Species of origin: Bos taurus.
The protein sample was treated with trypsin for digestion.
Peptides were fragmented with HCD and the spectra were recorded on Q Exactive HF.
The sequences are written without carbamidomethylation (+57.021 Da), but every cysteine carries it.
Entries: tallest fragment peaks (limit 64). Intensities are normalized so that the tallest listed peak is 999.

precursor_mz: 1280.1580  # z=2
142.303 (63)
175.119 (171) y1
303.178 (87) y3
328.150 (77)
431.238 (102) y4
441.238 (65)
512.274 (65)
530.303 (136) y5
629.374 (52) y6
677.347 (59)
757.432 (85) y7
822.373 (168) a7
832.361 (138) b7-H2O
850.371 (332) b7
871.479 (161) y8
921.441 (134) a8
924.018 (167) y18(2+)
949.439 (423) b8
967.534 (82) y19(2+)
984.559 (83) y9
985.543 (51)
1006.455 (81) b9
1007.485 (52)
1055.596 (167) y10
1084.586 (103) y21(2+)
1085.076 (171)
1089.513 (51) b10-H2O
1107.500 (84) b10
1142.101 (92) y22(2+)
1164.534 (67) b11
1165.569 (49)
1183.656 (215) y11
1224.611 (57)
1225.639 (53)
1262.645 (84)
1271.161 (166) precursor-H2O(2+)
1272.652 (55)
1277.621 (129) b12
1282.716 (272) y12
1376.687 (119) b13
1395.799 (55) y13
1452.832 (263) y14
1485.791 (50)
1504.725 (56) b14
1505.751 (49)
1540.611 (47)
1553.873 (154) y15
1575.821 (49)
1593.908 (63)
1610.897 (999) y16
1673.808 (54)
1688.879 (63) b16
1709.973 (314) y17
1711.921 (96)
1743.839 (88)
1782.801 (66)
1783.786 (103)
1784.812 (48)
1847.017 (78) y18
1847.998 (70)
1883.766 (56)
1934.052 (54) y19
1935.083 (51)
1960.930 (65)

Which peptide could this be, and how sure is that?
YLN[Deamidated]SFSHVGTGIVQAINQVVQGAR (prob. 0.95)